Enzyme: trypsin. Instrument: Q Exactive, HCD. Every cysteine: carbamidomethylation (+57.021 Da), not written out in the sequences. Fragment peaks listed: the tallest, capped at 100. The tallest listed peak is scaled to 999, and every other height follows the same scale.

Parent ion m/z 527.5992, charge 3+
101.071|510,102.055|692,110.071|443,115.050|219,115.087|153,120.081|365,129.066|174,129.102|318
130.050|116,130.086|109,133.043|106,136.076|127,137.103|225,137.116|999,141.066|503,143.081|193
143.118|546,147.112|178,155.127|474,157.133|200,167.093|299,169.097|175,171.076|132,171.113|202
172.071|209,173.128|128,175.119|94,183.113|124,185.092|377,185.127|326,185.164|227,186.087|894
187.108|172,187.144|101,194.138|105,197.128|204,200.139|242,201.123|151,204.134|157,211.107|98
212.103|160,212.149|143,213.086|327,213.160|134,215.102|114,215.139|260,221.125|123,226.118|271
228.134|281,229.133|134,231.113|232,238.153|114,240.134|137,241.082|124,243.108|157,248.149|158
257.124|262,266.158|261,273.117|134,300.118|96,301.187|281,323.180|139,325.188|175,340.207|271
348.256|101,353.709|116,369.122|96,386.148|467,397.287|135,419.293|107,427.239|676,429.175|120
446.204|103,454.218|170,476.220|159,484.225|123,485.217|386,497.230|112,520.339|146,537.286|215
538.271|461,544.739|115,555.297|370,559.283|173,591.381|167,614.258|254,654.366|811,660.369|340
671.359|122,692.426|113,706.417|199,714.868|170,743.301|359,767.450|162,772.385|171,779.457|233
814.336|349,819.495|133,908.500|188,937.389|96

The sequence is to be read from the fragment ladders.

The uncharged mass of the precursor at m/z 527.5992 (3+) is 1579.776 Da.

With water plus a proton (19.018) as the starting point, the y ladder from the C-terminus reads:
y1 155.127: +136.109 = K(+8.01)
y3 340.207: +185.080 = a gap that fits A + N, or G + Q (order open)
y4 427.239: +87.032 = S
y5 555.297: +128.058 = Q
y6 654.366: +99.069 = V
y7 767.450: +113.084 = L/I
What remains between the final y ion and the whole peptide (MH+)? 813.33 = a gap, left open

b ions read from the N-terminal end; the starting point is a proton (1.007):
b(n) 386.148: +385.141 = a gap, left open
b(n) 485.217: +99.069 = V
b(n) 614.258: +129.041 = E
b(n) 743.301: +129.043 = E
b(n) 814.336: +71.035 = A

From these steps alone: (385.141 Da)VEEALVQS(185.080 Da)K[+8.0142]. Each L may be isoleucine.

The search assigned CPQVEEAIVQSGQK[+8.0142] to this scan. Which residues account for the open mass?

385.141: C[+57.0215]PQ, 385.142 by calculation
185.080: GQ, 185.080 by calculation
Total: 1579.776 Da calculated, 1579.776 Da from the precursor.

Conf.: 99%
Peak assignments:
y1-H2O 137.116
y6 654.366
imm(E) 102.055
y4 427.239
imm(Q) 101.071
y1 155.127
b3 386.148
y5-NH3 538.271
b4 485.217
y5 555.297
b6 743.301
b7 814.336
y3 340.207
y2-NH3 266.158
b5 614.258
y5-H2O 537.286
internal-PQV 325.188
y7 767.450
y3-NH3 323.180
internal-QSG 273.117
a1 133.043
b3-NH3 369.122